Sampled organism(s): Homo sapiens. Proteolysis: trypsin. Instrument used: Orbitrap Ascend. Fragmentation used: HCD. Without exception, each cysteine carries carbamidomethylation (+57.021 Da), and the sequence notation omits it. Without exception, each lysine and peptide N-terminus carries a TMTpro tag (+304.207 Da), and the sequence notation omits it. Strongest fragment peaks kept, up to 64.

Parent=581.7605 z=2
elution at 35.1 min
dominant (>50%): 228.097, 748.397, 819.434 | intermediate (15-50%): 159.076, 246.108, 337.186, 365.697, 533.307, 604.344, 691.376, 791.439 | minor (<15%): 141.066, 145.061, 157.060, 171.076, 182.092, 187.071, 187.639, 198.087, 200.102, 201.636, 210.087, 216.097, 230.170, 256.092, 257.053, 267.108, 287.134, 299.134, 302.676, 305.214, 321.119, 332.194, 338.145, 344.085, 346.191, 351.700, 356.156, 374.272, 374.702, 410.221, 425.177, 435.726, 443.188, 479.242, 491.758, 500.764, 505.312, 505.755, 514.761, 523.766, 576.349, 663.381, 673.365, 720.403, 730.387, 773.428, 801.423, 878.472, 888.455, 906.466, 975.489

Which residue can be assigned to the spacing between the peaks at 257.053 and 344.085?
The spacing of 87.032 matches serine (S), whose residue mass is 87.032.

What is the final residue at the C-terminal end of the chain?
Alanine [A].

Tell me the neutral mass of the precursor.
A neutral mass of 1161.506 Da follows from (m/z − 1.00728) × 2.

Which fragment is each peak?
145.061 (internal SG) | 159.076 (y2-H3PO4) | 198.087 (internal ASG-H2O) | 216.097 (internal ASG) | 246.108 (y3-H3PO4) | 257.053 (y2) | 287.134 (internal ASGA) | 305.214 (intact tag) | 344.085 (y3) | 374.272 (a1) | 505.312 (a2) | 533.307 (b2) | 576.349 (a3) | 604.344 (b3) | 663.381 (a4) | 673.365 (b4-H2O) | 691.376 (b4) | 720.403 (a5) | 730.387 (b5-H2O) | 748.397 (b5) | 791.439 (a6) | 801.423 (b6-H2O) | 819.434 (b6) | 878.472 (a7) | 888.455 (b7-H2O) | 906.466 (b7) | 975.489 (b8-H3PO4)

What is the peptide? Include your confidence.
PMASGASS(+79.97)A
Reliability: near certain, 99%

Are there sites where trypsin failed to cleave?
Missed sites: 0.

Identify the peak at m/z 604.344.
The peak at m/z 604.344 is b3: the first 3 residues (PMA), charge 1+.